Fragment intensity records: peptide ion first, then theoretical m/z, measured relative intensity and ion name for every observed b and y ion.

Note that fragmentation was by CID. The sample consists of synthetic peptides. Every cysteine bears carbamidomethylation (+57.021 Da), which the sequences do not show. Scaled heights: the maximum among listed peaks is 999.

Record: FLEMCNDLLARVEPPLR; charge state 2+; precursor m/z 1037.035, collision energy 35
385.256 ... 20 = y3+
390.202 ... 30 = b3+
482.309 ... 999 = y4+
521.243 ... 20 = b4+
525.825 ... 10 = y9++
582.367 ... 290 = y10++
611.351 ... 30 = y5+
639.880 ... 20 = y11++
682.328 ... 90 = b11++
696.902 ... 40 = y12++
710.420 ... 60 = y6+
776.917 ... 20 = y13++
796.384 ... 10 = b13++
842.437 ... 400 = y14++
844.910 ... 10 = b14++
866.521 ... 20 = y7+
893.437 ... 50 = b15++
906.958 ... 40 = y15++
910.343 ... 60 = b7+
937.558 ... 20 = y8+
963.500 ... 20 = y16++
1050.642 ... 10 = y9+
1163.726 ... 160 = y10+
1363.650 ... 50 = b11+
1462.718 ... 40 = b12+
1591.761 ... 879 = b13+
1898.950 ... 50 = b16+

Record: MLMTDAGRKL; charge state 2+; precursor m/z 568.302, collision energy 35
245.132 ... 344 = b2+
260.197 ... 46 = y2+
272.682 ... 11 = y5++
330.195 ... 57 = y6++
376.172 ... 115 = b3+
380.719 ... 149 = y7++
416.298 ... 34 = y3+
438.707 ... 115 = b8++
446.239 ... 999 = y8++
473.319 ... 230 = y4+
477.220 ... 80 = b4+
502.754 ... 609 = b9++
544.357 ... 666 = y5+
592.247 ... 115 = b5+
659.383 ... 299 = y6+
663.284 ... 11 = b6+
720.305 ... 11 = b7+
760.431 ... 700 = y7+
876.407 ... 126 = b8+
891.472 ... 551 = y8+
1004.556 ... 57 = y9+

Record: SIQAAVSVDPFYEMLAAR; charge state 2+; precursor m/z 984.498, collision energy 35
317.193 ... 20 = y3+
329.182 ... 10 = b3+
400.219 ... 20 = b4+
430.277 ... 20 = y4+
471.256 ... 70 = b5+
561.318 ... 20 = y5+
570.325 ... 120 = b6+
657.357 ... 60 = b7+
690.360 ... 30 = y6+
756.425 ... 70 = b8+
853.424 ... 50 = y7+
871.452 ... 120 = b9+
884.440 ... 40 = y16++
968.505 ... 10 = b10+
1000.492 ... 20 = y8+
1097.545 ... 400 = y9+
1212.572 ... 999 = y10+
1311.640 ... 180 = y11+
1398.672 ... 430 = y12+
1497.741 ... 120 = y13+
1568.778 ... 20 = y14+
1639.815 ... 10 = y15+
1651.804 ... 10 = b15+

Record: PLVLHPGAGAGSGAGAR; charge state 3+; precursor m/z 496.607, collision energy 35
175.119 ... 20 = y1+
211.144 ... 100 = b2+
259.638 ... 10 = y6++
280.681 ... 10 = b5++
288.148 ... 10 = y7++
303.178 ... 40 = y3+
310.213 ... 50 = b3+
323.667 ... 10 = y8++
329.208 ... 30 = b6++
357.719 ... 70 = b7++
374.215 ... 50 = y4+
387.696 ... 10 = y10++
393.237 ... 120 = b8++
416.207 ... 10 = y11++
421.748 ... 90 = b9++
423.297 ... 60 = b4+
431.236 ... 110 = y5+
457.266 ... 220 = b10++
464.733 ... 999 = y12++
485.777 ... 220 = b11++
518.268 ... 70 = y6+
529.293 ... 50 = b12++
533.263 ... 100 = y13++
557.804 ... 30 = b13++
560.355 ... 340 = b5+
575.290 ... 210 = y7+
589.805 ... 290 = y14++
593.322 ... 50 = b14++
639.339 ... 939 = y15++
646.327 ... 50 = y8+
657.408 ... 20 = b6+
695.881 ... 300 = y16++
703.348 ... 110 = y9+
774.385 ... 40 = y10+
831.407 ... 30 = y11+
842.488 ... 10 = b9+
913.525 ... 10 = b10+
928.460 ... 80 = y12+

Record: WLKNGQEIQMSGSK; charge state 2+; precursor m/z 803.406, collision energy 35
291.166 ... 32 = y3+
300.171 ... 43 = b2+
375.694 ... 21 = y7++
378.198 ... 86 = y4+
428.266 ... 21 = b3+
428.719 ... 21 = b7++
440.216 ... 21 = y8++
485.261 ... 21 = b8++
504.245 ... 11 = y9++
509.239 ... 107 = y5+
532.756 ... 21 = y10++
542.309 ... 129 = b4+
589.777 ... 32 = y11++
599.330 ... 32 = b5+
614.811 ... 32 = b10++
637.297 ... 150 = y6+
653.825 ... 999 = y12++
658.327 ... 32 = b11++
710.367 ... 172 = y13++
727.389 ... 64 = b6+
730.354 ... 86 = b13++
750.381 ... 183 = y7+
856.431 ... 54 = b7+
879.424 ... 118 = y8+
969.515 ... 107 = b8+
1007.483 ... 54 = y9+
1064.504 ... 333 = y10+
1097.574 ... 75 = b9+
1178.547 ... 569 = y11+
1228.614 ... 43 = b10+
1306.642 ... 204 = y12+
1315.646 ... 75 = b11+
1459.700 ... 11 = b13+

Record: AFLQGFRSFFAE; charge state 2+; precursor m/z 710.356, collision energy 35
219.113 ... 150 = b2+
332.197 ... 70 = b3+
366.166 ... 140 = y3+
460.255 ... 60 = b4+
513.234 ... 90 = y4+
517.277 ... 40 = b5+
527.777 ... 120 = b9++
544.762 ... 100 = y9++
600.266 ... 110 = y5+
601.311 ... 999 = b10++
636.830 ... 869 = b11++
664.345 ... 130 = b6+
674.838 ... 30 = y11++
756.367 ... 240 = y6+
820.446 ... 210 = b7+
903.436 ... 130 = y7+
907.478 ... 110 = b8+
960.457 ... 509 = y8+
1054.547 ... 549 = b9+
1088.516 ... 200 = y9+
1201.600 ... 669 = y10+
1272.652 ... 110 = b11+

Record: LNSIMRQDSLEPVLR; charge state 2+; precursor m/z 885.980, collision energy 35
288.203 ... 20 = y2+
315.166 ... 20 = b3+
428.250 ... 20 = b4+
484.324 ... 639 = y4+
606.838 ... 20 = y10++
613.367 ... 40 = y5+
644.322 ... 10 = b11++
672.359 ... 30 = y11++
692.848 ... 30 = b12++
715.392 ... 80 = b6+
726.451 ... 40 = y6+
728.901 ... 20 = y12++
742.382 ... 10 = b13++
772.417 ... 80 = y13++
798.924 ... 10 = b14++
813.483 ... 969 = y7+
829.438 ... 30 = y14++
843.451 ... 60 = b7+
928.510 ... 90 = y8+
958.477 ... 999 = b8+
1045.510 ... 40 = b9+
1056.568 ... 130 = y9+
1158.594 ... 100 = b10+
1287.636 ... 769 = b11+
1483.757 ... 60 = b13+
1596.841 ... 130 = b14+

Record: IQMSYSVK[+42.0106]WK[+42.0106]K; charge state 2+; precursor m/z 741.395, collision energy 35
242.150 ... 170 = b2+
317.218 ... 70 = y2+
373.190 ... 80 = b3+
460.222 ... 60 = b4+
503.298 ... 330 = y3+
620.823 ... 90 = y9++
623.286 ... 100 = b5+
668.342 ... 10 = b10++
673.403 ... 380 = y4+
684.853 ... 120 = y10++
710.318 ... 30 = b6+
772.472 ... 150 = y5+
809.386 ... 70 = b7+
859.504 ... 490 = y6+
979.492 ... 120 = b8+
1022.567 ... 300 = y7+
1109.599 ... 480 = y8+
1165.571 ... 60 = b9+
1240.639 ... 999 = y9+
1335.677 ... 200 = b10+

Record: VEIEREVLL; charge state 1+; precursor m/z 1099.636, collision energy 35
342.202 ... 10 = b3+
471.245 ... 20 = b4+
627.346 ... 160 = b5+
629.398 ... 450 = y5+
756.389 ... 180 = b6+
758.441 ... 90 = y6+
855.457 ... 170 = b7+
871.525 ... 999 = y7+
968.541 ... 480 = b8+

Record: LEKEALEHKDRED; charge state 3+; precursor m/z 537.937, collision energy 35
243.134 ... 70 = b2+
331.659 ... 20 = y5++
342.700 ... 20 = b6++
400.188 ... 310 = y6++
419.188 ... 80 = y3+
464.710 ... 20 = y7++
475.751 ... 50 = b8++
500.271 ... 320 = b4+
521.252 ... 110 = y8++
556.770 ... 80 = y9++
571.309 ... 30 = b5+
597.312 ... 20 = b10++
621.291 ... 310 = y10++
662.310 ... 70 = y5+
684.393 ... 20 = b6+
685.339 ... 999 = y11++
749.860 ... 180 = y12++
799.369 ... 30 = y6+
813.435 ... 60 = b7+

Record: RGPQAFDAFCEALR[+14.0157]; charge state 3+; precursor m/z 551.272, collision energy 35
189.135 ... 180 = y1+
220.124 ... 10 = b4++
251.653 ... 10 = y4++
255.643 ... 20 = b5++
302.219 ... 230 = y2+
311.183 ... 10 = b3+
329.177 ... 90 = b6++
331.668 ... 310 = y5++
373.256 ... 230 = y3+
386.690 ... 70 = b7++
405.202 ... 380 = y6++
422.209 ... 420 = b8++
439.241 ... 120 = b4+
440.721 ... 130 = y7++
495.743 ... 999 = b9++
498.234 ... 90 = y8++
502.298 ... 500 = y4+
510.278 ... 110 = b5+
571.769 ... 30 = y9++
575.759 ... 270 = b10++
607.287 ... 10 = y10++
640.280 ... 350 = b11++
657.347 ... 60 = b6+
662.329 ... 779 = y5+
671.316 ... 70 = y11++
675.798 ... 460 = b12++
719.843 ... 40 = y12++
732.340 ... 340 = b13++
772.374 ... 150 = b7+
809.397 ... 220 = y6+
843.411 ... 260 = b8+
880.435 ... 60 = y7+
990.479 ... 100 = b9+
995.461 ... 60 = y8+

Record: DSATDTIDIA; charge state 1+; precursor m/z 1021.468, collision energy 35
591.226 ... 30 = b6+
704.310 ... 160 = b7+
748.372 ... 10 = y7+
819.337 ... 200 = b8+
932.421 ... 999 = b9+

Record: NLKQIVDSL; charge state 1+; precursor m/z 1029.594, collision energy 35
356.229 ... 70 = b3+
433.229 ... 10 = y4+
484.288 ... 270 = b4+
546.313 ... 20 = y5+
597.372 ... 410 = b5+
674.372 ... 170 = y6+
696.440 ... 559 = b6+
802.467 ... 410 = y7+
811.467 ... 909 = b7+
898.499 ... 999 = b8+
915.551 ... 80 = y8+

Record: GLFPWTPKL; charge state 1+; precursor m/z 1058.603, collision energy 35
357.250 ... 250 = y3+
415.234 ... 20 = b4+
458.297 ... 130 = y4+
601.313 ... 40 = b5+
644.377 ... 20 = y5+
702.361 ... 639 = b6+
741.429 ... 999 = y6+
799.414 ... 20 = b7+
888.498 ... 390 = y7+
927.509 ... 50 = b8+